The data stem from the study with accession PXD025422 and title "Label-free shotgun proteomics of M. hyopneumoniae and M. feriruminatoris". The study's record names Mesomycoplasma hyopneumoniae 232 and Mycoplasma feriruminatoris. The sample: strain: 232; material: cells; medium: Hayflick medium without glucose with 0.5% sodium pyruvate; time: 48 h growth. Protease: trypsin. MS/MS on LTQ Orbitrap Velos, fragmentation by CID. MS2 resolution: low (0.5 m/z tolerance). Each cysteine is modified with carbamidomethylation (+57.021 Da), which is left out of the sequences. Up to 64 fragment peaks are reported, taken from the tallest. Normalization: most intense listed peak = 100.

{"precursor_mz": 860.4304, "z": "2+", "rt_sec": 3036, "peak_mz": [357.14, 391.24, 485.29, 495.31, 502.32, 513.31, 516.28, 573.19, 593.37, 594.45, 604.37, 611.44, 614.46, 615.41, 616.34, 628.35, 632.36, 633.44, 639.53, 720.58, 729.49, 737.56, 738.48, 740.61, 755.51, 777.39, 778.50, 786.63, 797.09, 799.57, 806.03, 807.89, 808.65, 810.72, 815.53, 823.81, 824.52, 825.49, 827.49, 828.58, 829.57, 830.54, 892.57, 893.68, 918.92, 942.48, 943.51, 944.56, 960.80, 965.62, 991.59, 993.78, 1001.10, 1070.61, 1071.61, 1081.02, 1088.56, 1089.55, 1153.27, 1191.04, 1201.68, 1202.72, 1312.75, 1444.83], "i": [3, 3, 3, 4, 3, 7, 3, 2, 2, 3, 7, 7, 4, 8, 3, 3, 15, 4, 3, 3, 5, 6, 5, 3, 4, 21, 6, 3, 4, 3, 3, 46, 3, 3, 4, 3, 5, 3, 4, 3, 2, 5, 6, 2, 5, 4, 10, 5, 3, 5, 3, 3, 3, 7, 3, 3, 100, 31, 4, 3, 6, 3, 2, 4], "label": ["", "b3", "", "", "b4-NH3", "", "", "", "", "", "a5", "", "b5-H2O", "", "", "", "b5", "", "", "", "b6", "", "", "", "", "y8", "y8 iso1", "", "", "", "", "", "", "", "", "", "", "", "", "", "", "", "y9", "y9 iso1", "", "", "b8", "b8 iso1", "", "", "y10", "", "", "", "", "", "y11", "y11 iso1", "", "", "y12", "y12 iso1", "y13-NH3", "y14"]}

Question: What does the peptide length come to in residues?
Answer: 16 residues in total.

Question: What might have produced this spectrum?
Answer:
  FKDQIPVDGSGNISDK, 99%